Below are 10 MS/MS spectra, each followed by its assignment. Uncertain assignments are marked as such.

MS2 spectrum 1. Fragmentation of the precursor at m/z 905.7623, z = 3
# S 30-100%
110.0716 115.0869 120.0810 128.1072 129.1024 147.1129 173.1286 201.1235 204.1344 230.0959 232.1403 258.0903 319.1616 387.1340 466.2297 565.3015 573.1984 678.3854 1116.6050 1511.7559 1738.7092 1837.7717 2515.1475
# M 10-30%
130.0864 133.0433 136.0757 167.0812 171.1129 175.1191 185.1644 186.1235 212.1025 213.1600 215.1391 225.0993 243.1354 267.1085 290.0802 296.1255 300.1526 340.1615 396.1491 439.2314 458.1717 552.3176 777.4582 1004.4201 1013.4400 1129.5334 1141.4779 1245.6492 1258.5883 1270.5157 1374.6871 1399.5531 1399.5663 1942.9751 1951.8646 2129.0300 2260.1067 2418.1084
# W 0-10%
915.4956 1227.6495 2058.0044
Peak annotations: -
Hits: no peptide assigned

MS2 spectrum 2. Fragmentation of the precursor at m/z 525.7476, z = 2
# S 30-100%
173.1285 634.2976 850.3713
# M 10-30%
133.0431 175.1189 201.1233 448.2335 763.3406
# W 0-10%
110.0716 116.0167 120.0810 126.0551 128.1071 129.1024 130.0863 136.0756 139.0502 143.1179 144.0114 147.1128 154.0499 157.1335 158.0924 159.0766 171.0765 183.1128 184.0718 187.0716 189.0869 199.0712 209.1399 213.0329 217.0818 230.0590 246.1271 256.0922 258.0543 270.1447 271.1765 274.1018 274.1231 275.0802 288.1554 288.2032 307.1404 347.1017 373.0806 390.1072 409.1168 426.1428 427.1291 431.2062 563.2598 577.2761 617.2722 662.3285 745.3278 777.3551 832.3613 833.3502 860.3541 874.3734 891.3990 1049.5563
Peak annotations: 175.1189 = y(1); 288.2032 = y(2); 448.2335 = y(3); 577.2761 = y(4); 634.2976 = y(5); 763.3406 = y(6); 850.3713 = y(7); 201.1233 = b(2); 288.1554 = b(3); 158.0924 = y(1)-NH3; 271.1765 = y(2)-NH3; 431.2062 = y(3)-NH3; 617.2722 = y(5)-NH3; 745.3278 = y(6)-H2O; 832.3613 = y(7)-H2O; 833.3502 = y(7)-NH3; 183.1128 = b(2)-H2O; 270.1447 = b(3)-H2O; 173.1285 = a(2); 159.0766 = int. EG-CO; 187.0716 = int. EG; 189.0869 = int. SE-CO; 199.0712 = int. SE-H2O; 217.0818 = int. SE; 246.1271 = int. C[Carbamidomethyl]I-CO; 256.0922 = int. SEG-H2O; 274.1018 = int. SEG; 274.1231 = int. C[Carbamidomethyl]I; 347.1017 = int. GEC[Carbamidomethyl]; 133.0431 = immonium C(cam)
Hits: {"SLSEGEC[Carbamidomethyl]IR": "99%"}
Explained intensity: 78%
Residues the ladder does not order: S1-L2

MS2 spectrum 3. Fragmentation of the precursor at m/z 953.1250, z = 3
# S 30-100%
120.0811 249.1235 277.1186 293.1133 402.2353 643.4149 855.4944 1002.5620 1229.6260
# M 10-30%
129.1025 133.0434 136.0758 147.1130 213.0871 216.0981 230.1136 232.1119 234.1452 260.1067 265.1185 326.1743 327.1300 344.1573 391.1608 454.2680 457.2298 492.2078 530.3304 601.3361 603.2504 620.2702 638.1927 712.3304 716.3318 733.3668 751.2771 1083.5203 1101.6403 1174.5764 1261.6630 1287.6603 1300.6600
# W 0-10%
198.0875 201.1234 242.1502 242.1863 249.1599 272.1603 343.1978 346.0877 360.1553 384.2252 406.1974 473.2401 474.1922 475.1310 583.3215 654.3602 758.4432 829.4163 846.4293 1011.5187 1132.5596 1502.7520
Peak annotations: 147.1130 = y(1); 234.1452 = y(2); 402.2353 = y(4); 530.3304 = y(5); 643.4149 = y(6); 758.4432 = y(7); 855.4944 = y(8); 1002.5620 = y(9); 1101.6403 = y(10); 1261.6630 = y(11); 277.1186 = b(2); 391.1608 = b(3); 492.2078 = b(4); 620.2702 = b(5); 846.4293 = b(7); 129.1025 = y(1)-H2O; 384.2252 = y(4)-H2O; 1174.5764 = y(20)-H2O 2+; 716.3318 = b(6)-NH3; 829.4163 = b(7)-NH3; 249.1235 = a(2); 198.0875 = int. NT-H2O; 213.0871 = int. PD; 216.0981 = int. NT; 230.1136 = int. TQ; 232.1119 = int. C[Carbamidomethyl]V-CO; 242.1502 = int. QI; 242.1863 = int. IK; 260.1067 = int. C[Carbamidomethyl]V; 265.1185 = int. YE-CO; 293.1133 = int. YE; 326.1743 = int. PDI; 343.1978 = int. TQI; 344.1573 = int. NTQ; 346.0877 = int. DDD; 360.1553 = int. FPD; 406.1974 = int. LYE; 454.2680 = int. PDIK; 473.2401 = int. FPDI; 475.1310 = int. EDDD; 120.0811 = immonium F; 133.0434 = immonium C(cam); 136.0758 = immonium Y
Hits: {"FENTQILYEDDDIC[Carbamidomethyl]VFPDIKPASK": "99%"}
Explained intensity: 78%
Residues the ladder does not order: F1-E2, Y8-I13, P21-A22

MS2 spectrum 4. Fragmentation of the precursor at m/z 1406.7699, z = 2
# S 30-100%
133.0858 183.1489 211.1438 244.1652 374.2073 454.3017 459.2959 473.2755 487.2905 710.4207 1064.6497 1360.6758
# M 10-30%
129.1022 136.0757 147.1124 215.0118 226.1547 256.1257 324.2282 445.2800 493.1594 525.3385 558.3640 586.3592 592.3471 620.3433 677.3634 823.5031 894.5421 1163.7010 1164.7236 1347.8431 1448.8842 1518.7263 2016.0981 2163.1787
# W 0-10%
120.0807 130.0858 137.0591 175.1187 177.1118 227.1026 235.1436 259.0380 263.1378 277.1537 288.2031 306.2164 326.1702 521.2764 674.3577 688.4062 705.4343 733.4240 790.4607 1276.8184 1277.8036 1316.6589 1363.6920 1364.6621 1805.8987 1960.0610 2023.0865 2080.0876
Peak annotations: 147.1124 = y(1); 244.1652 = y(2); 454.3017 = y(4); 525.3385 = y(5); 710.4207 = y(7); 823.5031 = y(8); 894.5421 = y(9); 1064.6497 = y(11); 1163.7010 = y(12); 1347.8431 = y(14); 1448.8842 = y(15); 2023.0865 = y(20); 2080.0876 = y(21); 211.1438 = b(2); 324.2282 = b(3); 487.2905 = b(4); 586.3592 = b(5); 733.4240 = b(6); 790.4607 = b(7); 1364.6621 = b(12); 1805.8987 = b(17); 129.1022 = y(1)-H2O; 130.0858 = y(1)-NH3; 226.1547 = y(2)-H2O; 2016.0981 = y(21)-CH4SO; 2163.1787 = y(22)-CH4SO; 306.2164 = b(3)-H2O; 1518.7263 = b(14)-H2O; 183.1489 = a(2); 459.2959 = a(4); 558.3640 = a(5); 705.4343 = a(6); 227.1026 = int. PE; 235.1436 = int. YV-CO; 263.1378 = int. YV; 277.1537 = int. LY; 374.2073 = int. PLY; 473.2755 = int. PLYV; 620.3433 = int. PLYVF; 677.3634 = int. PLYVFG; 120.0807 = immonium F; 136.0757 = immonium Y
Hits: {"IPLYVFGPESNM[Oxidation]TAIVGLALGQAPIPK": "99%"}
Explained intensity: 79%
Protein match: ATP-citrate synthase (LOC118278502, A0A9R0F5G6)
Residues the ladder does not order: I1-P2, P8-M12, A14-I15, G21-Q22, P24-I25

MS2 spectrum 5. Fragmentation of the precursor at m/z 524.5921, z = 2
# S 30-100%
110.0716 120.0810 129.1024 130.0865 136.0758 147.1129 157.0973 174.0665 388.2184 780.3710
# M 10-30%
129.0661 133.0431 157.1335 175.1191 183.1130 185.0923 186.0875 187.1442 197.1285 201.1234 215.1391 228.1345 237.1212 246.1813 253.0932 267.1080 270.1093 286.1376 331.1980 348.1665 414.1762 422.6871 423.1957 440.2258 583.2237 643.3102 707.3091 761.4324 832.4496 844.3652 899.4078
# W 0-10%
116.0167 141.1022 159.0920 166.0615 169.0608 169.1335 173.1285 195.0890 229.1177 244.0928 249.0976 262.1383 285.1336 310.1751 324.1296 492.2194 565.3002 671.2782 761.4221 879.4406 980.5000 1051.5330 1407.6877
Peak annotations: -
Hits: none found

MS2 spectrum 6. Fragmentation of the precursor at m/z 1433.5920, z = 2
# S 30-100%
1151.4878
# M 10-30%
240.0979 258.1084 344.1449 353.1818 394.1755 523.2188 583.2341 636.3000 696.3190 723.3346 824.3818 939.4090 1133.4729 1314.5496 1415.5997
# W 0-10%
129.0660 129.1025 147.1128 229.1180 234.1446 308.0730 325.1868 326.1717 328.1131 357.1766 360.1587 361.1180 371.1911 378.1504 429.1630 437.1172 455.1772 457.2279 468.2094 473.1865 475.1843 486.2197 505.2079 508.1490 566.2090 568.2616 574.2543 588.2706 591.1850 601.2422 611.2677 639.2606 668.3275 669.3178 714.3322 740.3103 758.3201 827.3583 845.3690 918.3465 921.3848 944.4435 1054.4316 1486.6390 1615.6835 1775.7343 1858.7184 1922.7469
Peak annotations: 147.1128 = y(1); 234.1446 = y(2); 394.1755 = y(3); 523.2188 = y(4); 636.3000 = y(5); 723.3346 = y(6); 824.3818 = y(7); 939.4090 = y(8); 1054.4316 = y(9); 1151.4878 = y(10); 1314.5496 = y(11); 1415.5997 = y(12); 1486.6390 = y(13); 1615.6835 = y(14); 1922.7469 = y(16); 1133.4729 = y(19) 2+; 258.1084 = b(2); 371.1911 = b(3); 486.2197 = b(4); 601.2422 = b(5); 714.3322 = b(6); 845.3690 = b(7); 944.4435 = b(8); 129.1025 = y(1)-H2O; 505.2079 = y(4)-H2O; 240.0979 = b(2)-H2O; 353.1818 = b(3)-H2O; 468.2094 = b(4)-H2O; 583.2341 = b(5)-H2O; 696.3190 = b(6)-H2O; 827.3583 = b(7)-H2O; 229.1180 = int. ID; 308.0730 = int. M[Oxidation]C[Carbamidomethyl]; 328.1131 = int. PDD; 344.1449 = int. IDD; 357.1766 = int. QID; 360.1587 = int. DLM; 361.1180 = int. C[Carbamidomethyl]EA; 378.1504 = int. MVM[Oxidation]; 429.1630 = int. PDDT; 437.1172 = int. M[Oxidation]C[Carbamidomethyl]E; 457.2279 = int. IDDL; 475.1843 = int. DDLM
Hits: {"EQIDDLMVM[Oxidation]C[Carbamidomethyl]EATYPDDTSLEC[Carbamidomethyl]SK": "99%"}
Explained intensity: 86%
Residues the ladder does not order: E1-Q2, M9-C10

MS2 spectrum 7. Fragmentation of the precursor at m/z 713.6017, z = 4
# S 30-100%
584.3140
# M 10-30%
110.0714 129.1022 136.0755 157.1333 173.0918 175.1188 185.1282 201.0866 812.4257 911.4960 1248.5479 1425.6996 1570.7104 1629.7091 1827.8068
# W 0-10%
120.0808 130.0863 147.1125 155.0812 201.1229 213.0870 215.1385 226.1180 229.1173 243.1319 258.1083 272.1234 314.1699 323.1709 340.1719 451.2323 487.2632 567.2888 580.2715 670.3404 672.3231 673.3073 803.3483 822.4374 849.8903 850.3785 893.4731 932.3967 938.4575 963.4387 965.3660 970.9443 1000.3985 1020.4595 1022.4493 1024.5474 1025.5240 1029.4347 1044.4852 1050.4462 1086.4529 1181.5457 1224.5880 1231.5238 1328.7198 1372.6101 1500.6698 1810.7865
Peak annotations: 175.1188 = y(1); 487.2632 = y(4); 584.3140 = y(5); 812.4257 = y(7); 911.4960 = y(8); 1248.5479 = b(11); 673.3073 = b(12) 2+; 1570.7104 = b(14); 849.8903 = b(15) 2+; 1827.8068 = b(16); 970.9443 = b(17) 2+; 567.2888 = y(5)-NH3; 893.4731 = y(8)-H2O; 1231.5238 = b(11)-NH3; 1810.7865 = b(16)-NH3; 201.1229 = int. DL-CO; 213.0870 = int. PD; 215.1385 = int. EL-CO; 226.1180 = int. PQ; 229.1173 = int. DL; 243.1319 = int. EL; 258.1083 = int. QE; 323.1709 = int. PPQ; 451.2323 = int. PPQQ; 580.2715 = int. PPQQE; 110.0714 = immonium H
Hits: {"TPHDDDNKPDLPPQQELVVEPPSQR": "90%"}
Explained intensity: 53%
Residues the ladder does not order: T1-L11, P13-Q14, V19-E20, P22-Q24

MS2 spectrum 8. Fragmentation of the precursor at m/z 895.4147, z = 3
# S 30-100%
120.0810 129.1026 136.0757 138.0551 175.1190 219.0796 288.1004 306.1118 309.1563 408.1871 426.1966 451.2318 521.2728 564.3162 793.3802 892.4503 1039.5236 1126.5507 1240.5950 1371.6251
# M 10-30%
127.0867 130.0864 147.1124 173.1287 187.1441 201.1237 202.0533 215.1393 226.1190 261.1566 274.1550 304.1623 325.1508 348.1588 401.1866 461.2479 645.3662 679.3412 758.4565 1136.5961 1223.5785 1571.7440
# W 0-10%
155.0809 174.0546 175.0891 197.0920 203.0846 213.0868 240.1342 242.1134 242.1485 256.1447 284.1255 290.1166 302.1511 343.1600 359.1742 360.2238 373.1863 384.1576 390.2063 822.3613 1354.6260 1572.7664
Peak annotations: -
Hits: unassigned

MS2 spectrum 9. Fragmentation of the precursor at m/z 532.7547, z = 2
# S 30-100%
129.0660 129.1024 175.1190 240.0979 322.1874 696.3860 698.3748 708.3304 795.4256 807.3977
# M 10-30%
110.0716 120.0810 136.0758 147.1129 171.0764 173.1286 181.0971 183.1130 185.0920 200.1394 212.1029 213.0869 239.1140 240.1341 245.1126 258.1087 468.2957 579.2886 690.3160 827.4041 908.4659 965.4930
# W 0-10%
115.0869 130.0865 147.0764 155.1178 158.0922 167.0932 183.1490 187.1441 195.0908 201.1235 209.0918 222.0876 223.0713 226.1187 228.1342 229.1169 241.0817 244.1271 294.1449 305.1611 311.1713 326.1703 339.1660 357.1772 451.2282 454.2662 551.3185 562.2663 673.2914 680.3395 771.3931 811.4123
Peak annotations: 175.1190 = y(1); 322.1874 = y(2); 451.2282 = y(3); 579.2886 = y(4); 708.3304 = y(5); 807.3977 = y(6); 258.1087 = b(2); 357.1772 = b(3); 158.0922 = y(1)-NH3; 305.1611 = y(2)-NH3; 562.2663 = y(4)-NH3; 690.3160 = y(5)-H2O; 240.0979 = b(2)-H2O; 241.0817 = b(2)-NH3; 339.1660 = b(3)-H2O; 120.0810 = immonium F
Hits: {"EQVEQEFR": "98%"}
Explained intensity: 33%
Residues the ladder does not order: E1-Q2

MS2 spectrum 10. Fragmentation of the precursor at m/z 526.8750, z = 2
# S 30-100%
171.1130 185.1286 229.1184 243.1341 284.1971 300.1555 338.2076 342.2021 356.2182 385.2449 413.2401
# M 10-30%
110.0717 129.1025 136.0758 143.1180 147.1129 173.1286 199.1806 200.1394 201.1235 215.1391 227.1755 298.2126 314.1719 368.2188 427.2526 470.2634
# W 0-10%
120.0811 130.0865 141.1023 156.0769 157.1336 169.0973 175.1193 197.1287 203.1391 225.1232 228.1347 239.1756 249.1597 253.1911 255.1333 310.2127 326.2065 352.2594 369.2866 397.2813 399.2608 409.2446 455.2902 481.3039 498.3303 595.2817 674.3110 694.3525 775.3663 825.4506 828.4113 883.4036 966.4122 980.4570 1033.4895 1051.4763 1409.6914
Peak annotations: -
Hits: no confident match

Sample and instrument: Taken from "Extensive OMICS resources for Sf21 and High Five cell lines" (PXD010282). Organisms in this study: Spodoptera frugiperda and Trichoplusia ni. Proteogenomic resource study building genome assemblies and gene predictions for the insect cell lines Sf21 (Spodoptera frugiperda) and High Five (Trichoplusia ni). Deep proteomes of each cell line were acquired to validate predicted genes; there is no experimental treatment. Enzyme: trypsin. Fragment m/z values are singly charged equivalents where a charge could be assigned, and as recorded otherwise.